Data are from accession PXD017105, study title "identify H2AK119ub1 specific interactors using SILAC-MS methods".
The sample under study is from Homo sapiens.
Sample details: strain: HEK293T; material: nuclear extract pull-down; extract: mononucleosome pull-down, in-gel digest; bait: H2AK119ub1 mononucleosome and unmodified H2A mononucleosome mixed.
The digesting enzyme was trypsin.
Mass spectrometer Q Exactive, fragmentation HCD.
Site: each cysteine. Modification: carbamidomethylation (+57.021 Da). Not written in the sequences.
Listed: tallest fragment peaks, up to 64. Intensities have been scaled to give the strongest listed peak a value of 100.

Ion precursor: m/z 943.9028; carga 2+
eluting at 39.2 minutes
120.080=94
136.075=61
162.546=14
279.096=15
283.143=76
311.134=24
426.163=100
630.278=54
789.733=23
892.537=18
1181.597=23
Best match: FYDLSDSDSNLSGEDSK[+8.0142] (confidence 60%)
Annotated peaks: {"y6": 630.278, "b2": 311.134, "b3": 426.163, "a2": 283.143, "int. YD": 279.096, "F immonium": 120.080, "Y immonium": 136.075}